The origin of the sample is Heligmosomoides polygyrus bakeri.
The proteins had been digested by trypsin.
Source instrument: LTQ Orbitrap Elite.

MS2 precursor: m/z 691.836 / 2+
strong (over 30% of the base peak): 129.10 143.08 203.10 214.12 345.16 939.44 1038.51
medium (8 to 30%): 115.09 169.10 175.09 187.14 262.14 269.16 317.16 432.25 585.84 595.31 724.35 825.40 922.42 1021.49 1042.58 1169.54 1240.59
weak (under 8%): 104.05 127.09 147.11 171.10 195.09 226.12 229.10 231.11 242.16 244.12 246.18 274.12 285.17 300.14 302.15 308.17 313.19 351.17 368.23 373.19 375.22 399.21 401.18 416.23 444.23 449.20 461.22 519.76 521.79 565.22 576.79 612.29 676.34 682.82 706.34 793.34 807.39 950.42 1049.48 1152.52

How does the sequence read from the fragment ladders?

Precursor neutral mass is 1381.657 Da (m/z 691.836, charge state 2+).

Stepping through the y ions from the C-terminus, beginning from water plus a proton (19.018):
y1 147.11: +128.09 = K
y2 262.14: +115.03 = D
y3 375.22: +113.08 = L/I
y4 432.25: +57.03 = G
y5 595.31: +163.06 = Y
y6 724.35: +129.04 = E
y7 825.40: +101.05 = T
y8 939.44: +114.04 = N
y9 1038.51: +99.07 = V
y10 1169.54: +131.03 = M
y11 1240.59: +71.05 = A
MH+ exceeds the last y ion by 142.07, corresponding to a gap consistent with A + A

Stepping through the b ions from the N-terminus, beginning from a proton (1.007):
b2 143.08: +142.07 = a gap consistent with A + A
b3 214.12: +71.04 = A
b4 345.16: +131.04 = M
b5 444.23: +99.07 = V

Putting the steps together: {142.07}AMVNTEYGLDK. This is not a full sequence. Read L as L or I.

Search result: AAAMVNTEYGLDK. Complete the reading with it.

AA accounts for the 142.07 gap (calc. 142.074).
Calculated mass 1381.655 Da; observed 1381.657 Da.

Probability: 0.99
Fragment ions:
| m/z | ion |
|---|---|
| 214.12 | b3 |
| 939.44 | y8 |
| 1038.51 | y9 |
| 143.08 | b2 |
| 129.10 | y1-H2O |
| 345.16 | b4 |
| 1169.54 | y10 |
| 825.40 | y7 |
| 115.09 | a2 |
| 595.31 | y5 |
| 432.25 | y4 |
| 1240.59 | y11 |
| 317.16 | a4 |
| 922.42 | y8-NH3 |
| 262.14 | y2 |
| 724.35 | y6 |
| 1021.49 | y9-NH3 |
| 373.19 | AAMV internal |
| 104.05 | M immonium |
| 274.12 | AAM internal |
| 231.11 | MV internal |
| 444.23 | b5 |
| 416.23 | a5 |
| 147.11 | y1 |
| 375.22 | y3 |
| 519.76 | y9 2+ |
| 449.20 | YGLD internal |
| 461.22 | y8-H2O 2+ |
| 1152.52 | y10-NH3 |
| 682.82 | precursor-H2O 2+ |
| 706.34 | y6-H2O |
| 612.29 | y11-NH3 2+ |
| 807.39 | y7-H2O |